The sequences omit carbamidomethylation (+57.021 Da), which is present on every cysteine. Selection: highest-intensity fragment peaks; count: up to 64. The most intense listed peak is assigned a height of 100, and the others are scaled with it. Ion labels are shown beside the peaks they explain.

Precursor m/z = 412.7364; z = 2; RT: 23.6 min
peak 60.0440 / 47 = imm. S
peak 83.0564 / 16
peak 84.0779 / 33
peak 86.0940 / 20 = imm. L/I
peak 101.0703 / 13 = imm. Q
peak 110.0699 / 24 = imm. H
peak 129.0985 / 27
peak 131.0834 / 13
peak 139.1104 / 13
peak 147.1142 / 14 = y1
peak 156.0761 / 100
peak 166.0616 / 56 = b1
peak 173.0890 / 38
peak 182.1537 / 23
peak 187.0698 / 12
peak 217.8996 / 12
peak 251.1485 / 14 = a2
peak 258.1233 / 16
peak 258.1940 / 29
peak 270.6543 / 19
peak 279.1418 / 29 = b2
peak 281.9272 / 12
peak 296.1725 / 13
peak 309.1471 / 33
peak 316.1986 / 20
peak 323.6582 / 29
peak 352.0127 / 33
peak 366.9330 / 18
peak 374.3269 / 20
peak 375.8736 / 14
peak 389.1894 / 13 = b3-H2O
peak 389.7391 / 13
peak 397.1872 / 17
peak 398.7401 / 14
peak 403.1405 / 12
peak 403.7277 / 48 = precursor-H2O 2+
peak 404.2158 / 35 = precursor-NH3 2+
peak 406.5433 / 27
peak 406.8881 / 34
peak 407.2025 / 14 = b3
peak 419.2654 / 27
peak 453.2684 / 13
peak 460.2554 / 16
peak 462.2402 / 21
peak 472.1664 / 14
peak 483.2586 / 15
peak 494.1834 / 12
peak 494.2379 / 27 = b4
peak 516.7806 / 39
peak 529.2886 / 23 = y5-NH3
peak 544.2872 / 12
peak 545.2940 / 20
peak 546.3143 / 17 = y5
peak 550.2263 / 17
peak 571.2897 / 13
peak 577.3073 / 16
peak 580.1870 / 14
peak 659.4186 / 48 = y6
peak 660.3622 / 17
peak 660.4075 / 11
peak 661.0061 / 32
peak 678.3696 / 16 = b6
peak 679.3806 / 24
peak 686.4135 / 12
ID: (+27.99)-HLQSIAK
Match confidence: highly likely
Lower-ranked matches: n/a
Elemental formula: C36H61N11O11 | Error: +3.7 ppm | Cleavages seen: 5 of 6 | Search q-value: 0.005 | Protein: Calcyclin-binding protein (L484_021659, W9S6M3) | Location: 14-20 | Precursor neutral mass: 823.458 Da

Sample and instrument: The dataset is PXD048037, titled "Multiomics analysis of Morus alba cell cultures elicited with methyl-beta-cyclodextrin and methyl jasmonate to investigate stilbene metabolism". Sample species: Morus alba. Recorded for this sample: material: suspension culture cells; extract: total protein, phenol extraction, tryptic digest; time: 24 h. Digested with trypsin. Peptides were fragmented with CID and the spectra were recorded on 6550 iFunnel Q-TOF LC/MS.